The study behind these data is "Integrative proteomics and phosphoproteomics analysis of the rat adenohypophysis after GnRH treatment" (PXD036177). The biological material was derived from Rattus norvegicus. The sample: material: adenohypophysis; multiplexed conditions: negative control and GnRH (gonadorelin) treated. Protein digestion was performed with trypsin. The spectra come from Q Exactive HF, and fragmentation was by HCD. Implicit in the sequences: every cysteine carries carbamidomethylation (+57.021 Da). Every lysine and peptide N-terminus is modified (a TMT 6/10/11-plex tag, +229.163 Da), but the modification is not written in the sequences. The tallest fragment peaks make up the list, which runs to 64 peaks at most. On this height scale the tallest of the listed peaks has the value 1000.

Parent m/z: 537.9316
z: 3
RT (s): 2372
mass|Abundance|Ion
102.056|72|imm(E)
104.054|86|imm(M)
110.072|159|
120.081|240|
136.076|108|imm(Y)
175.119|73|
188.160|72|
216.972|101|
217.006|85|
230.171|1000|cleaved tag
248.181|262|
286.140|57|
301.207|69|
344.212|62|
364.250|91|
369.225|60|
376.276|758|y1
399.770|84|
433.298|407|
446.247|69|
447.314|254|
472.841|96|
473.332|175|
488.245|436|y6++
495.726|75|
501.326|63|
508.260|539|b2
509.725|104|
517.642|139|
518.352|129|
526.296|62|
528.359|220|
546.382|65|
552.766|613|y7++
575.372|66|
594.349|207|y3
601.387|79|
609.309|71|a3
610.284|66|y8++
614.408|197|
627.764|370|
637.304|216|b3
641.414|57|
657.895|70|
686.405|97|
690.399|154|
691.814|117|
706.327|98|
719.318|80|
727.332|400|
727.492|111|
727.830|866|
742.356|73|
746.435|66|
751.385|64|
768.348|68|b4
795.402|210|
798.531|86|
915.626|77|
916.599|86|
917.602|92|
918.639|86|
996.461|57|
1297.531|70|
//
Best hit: YDEMVESMK with a sodium ion in place of a proton (+21.982 Da) (unlocalised), 90%
Protein: 14-3-3 protein epsilon (Ywhae, P62260) | Measured neutral mass: 1610.773 Da